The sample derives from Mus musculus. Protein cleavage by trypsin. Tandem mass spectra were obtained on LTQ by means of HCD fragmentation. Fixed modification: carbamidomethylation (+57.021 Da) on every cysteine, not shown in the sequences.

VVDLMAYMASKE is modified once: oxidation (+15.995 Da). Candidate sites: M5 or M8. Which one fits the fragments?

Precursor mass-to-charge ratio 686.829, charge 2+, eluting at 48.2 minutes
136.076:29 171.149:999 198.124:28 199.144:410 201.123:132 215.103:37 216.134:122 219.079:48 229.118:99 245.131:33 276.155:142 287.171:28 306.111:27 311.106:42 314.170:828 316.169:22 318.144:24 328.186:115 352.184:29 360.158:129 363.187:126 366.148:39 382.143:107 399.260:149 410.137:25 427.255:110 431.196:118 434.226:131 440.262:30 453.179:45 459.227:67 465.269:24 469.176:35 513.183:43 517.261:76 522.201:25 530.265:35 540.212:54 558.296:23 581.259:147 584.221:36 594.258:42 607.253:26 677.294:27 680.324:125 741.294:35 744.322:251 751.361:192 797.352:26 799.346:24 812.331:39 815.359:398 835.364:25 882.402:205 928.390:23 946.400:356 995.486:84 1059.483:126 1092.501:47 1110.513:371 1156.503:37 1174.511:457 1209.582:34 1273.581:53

The modification resides on M8; written in full, VVDLMAYM(ox)ASKE. ion(s): y5 at 581.259, y6 at 744.322 and y7 at 815.359 | fits: M8 | does not fit: M5.

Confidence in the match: 99%
Ion assignments: 171.149 a2, 314.170 b3, 1174.511 y10, 199.144 b2, 815.359 y7, 1110.513 y10-CH4SO, 946.400 y8, 744.322 y6, 882.402 y8-CH4SO, 751.361 y7-CH4SO, 399.260 a4, 581.259 y5, 276.155 y2, 201.123 int DL-CO, 434.226 y4, 360.158 int DLM, 1059.483 y9, 363.187 y3, 680.324 y6-CH4SO, 216.134 int SK, 431.196 int DLMA, 328.186 int VDL, 427.255 b4, 382.143 int AYM(ox), 229.118 int DL, 995.486 y9-CH4SO, 517.261 y5-CH4SO, 459.227 int VDLM, 1273.581 y11, 219.079 int M(ox)A, 453.179 int AYM(ox)A, 513.183 int MAYM(ox), 311.106 int YM(ox), 366.148 int MAY, 1156.503 y10-H2O, 215.103 int VD, 469.176 int YM(ox)AS, 1209.582 y11-CH4SO, 245.131 int LM, 136.076 Y immonium, 287.171 int ASK, 198.124 int SK-H2O, 306.111 int M(ox)AS, 797.352 y7-H2O, 558.296 b5, 928.390 y8-H2O, 316.169 int LMA